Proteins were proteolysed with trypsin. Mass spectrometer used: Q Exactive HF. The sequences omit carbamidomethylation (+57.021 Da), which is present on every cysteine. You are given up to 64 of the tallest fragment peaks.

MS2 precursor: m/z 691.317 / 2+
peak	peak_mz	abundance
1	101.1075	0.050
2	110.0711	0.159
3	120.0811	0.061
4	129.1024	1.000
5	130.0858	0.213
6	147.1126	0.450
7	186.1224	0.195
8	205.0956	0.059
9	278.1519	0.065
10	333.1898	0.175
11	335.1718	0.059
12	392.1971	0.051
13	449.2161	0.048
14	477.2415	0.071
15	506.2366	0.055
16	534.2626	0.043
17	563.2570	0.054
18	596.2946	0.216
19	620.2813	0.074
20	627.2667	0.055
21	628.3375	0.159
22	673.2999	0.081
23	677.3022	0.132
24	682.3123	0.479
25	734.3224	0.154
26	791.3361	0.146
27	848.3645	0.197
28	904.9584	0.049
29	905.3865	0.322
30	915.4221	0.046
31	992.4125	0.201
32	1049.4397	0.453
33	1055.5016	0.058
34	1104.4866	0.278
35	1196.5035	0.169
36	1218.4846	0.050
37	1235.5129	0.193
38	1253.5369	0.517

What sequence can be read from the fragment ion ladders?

The precursor at m/z 691.317, charge 2+, has a neutral mass of 1380.619 Da.

y series, C-terminal residue first, counted from water plus a proton (19.018):
y1 147.1126: +128.0948 = K
y2 278.1519: +131.0393 = M
y3 335.1718: +57.0199 = G
y4 392.1971: +57.0253 = G
y5 449.2161: +57.0190 = G
y6 506.2366: +57.0205 = G
y7 563.2570: +57.0204 = G
y8 620.2813: +57.0243 = G
y9 677.3022: +57.0209 = G
y10 734.3224: +57.0202 = G
y11 791.3361: +57.0137 = G
y12 848.3645: +57.0284 = G
y13 905.3865: +57.0220 = G
y14 992.4125: +87.0260 = S
y15 1049.4397: +57.0272 = G
y16 1196.5035: +147.0638 = F
y17 1253.5369: +57.0334 = G
Remainder from the last y ion to MH+: 128.09 = K

b ions, from the N-terminus, starting at a proton (1.007):
b2 186.1224: +185.1151 = a mass that would fit G + K
b3 333.1898: +147.0674 = F
b5 477.2415: +144.0517 = a mass that would fit G + S
b6 534.2626: +57.0211 = G
b 1104.4866: +570.2240 = unidentified residues
b 1235.5129: +131.0263 = M
MH+ - H2O - last b ion: 128.10 = K

The peptide in the match is KGFGSGGGGGGGGGGGMK, at 1380.620 Da by calculation.

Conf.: high, 99%
Fragment assignments:
147.1126 → y1
278.1519 → y2
335.1718 → y3
392.1971 → y4
449.2161 → y5
506.2366 → y6
563.2570 → y7
620.2813 → y8
677.3022 → y9
734.3224 → y10
791.3361 → y11
848.3645 → y12
905.3865 → y13
992.4125 → y14
1049.4397 → y15
1196.5035 → y16
1253.5369 → y17
627.2667 → y17^2
186.1224 → b2
333.1898 → b3
477.2415 → b5
534.2626 → b6
1104.4866 → b16
1235.5129 → b17
129.1024 → y1-H2O
130.0858 → y1-NH3
1218.4846 → b17-NH3
101.1075 → a1
682.3123 → prec-H2O^2
205.0956 → internal GF
120.0811 → immonium F